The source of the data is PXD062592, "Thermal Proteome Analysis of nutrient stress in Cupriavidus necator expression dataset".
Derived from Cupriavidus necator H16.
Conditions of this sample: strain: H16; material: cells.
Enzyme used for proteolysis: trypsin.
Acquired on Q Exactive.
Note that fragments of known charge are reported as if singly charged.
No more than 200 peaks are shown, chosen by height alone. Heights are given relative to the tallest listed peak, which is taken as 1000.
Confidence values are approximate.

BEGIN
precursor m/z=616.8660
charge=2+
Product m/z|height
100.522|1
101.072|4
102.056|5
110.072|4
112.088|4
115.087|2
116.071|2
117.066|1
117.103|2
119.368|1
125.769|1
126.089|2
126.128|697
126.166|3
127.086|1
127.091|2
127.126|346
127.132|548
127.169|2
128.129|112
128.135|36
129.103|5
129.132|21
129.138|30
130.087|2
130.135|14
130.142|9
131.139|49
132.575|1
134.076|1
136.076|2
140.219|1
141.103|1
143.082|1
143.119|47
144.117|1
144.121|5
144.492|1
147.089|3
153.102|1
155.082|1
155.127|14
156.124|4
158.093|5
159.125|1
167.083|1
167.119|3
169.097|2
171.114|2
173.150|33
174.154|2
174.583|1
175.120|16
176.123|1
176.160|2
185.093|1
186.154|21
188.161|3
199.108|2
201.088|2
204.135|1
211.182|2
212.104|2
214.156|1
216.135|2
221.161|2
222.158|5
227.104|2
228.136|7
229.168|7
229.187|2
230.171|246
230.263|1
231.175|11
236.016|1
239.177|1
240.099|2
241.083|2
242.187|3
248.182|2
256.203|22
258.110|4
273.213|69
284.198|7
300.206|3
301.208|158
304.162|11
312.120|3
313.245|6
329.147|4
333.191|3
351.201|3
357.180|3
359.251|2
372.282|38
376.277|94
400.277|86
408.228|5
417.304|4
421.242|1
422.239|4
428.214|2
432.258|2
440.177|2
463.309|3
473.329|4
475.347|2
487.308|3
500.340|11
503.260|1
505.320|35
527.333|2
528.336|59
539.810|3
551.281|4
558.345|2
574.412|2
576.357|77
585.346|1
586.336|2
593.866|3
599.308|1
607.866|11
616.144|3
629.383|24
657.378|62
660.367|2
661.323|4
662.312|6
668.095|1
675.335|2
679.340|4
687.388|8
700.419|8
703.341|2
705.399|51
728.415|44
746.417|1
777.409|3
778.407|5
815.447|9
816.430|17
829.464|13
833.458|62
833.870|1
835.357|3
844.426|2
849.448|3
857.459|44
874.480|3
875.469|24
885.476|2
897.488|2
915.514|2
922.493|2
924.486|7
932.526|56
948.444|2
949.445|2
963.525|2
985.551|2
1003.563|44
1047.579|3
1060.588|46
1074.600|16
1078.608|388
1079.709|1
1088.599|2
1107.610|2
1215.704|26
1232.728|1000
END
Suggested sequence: [TMT6plex]-AVQEAEK[TMT6plex] - very high
Mods: a TMT 6/10/11-plex tag on the N-terminus and a TMT 6/10/11-plex tag on K7 | Precursor error: -0.3 ppm | Matched intensity: 81% | Bond coverage: 6 of 6 | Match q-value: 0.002 | Observed mass: 1231.717 Da | Residues the ladder does not order: none
Peak annotations: {"101.072": "Imm-Q", "102.056": "Imm-E", "126.128": "reporter", "127.126": "reporter", "127.132": "reporter", "128.129": "reporter", "128.135": "reporter", "129.132": "reporter", "129.138": "reporter", "130.135": "reporter", "130.142": "reporter", "131.139": "reporter", "230.171": "tag ion", "231.175": "tag ion M+1", "273.213": "a1", "301.208": "b1", "329.147": "internal-QEA", "357.180": "internal-VQE", "359.251": "y1-NH3", "372.282": "a2", "376.277": "y1", "400.277": "b2", "408.228": "y5-H2O++", "428.214": "internal-VQEA", "487.308": "y2-H2O", "500.340": "a3", "505.320": "y2", "528.336": "b3", "558.345": "y3-H2O", "576.357": "y3", "607.866": "precursor-H2O++", "629.383": "a4", "657.378": "b4", "687.388": "y4-H2O", "700.419": "a5", "705.399": "y4", "728.415": "b5", "815.447": "y5-H2O", "816.430": "y5-NH3", "829.464": "a6", "833.458": "y5", "857.459": "b6", "932.526": "y6", "1232.728": "precursor"}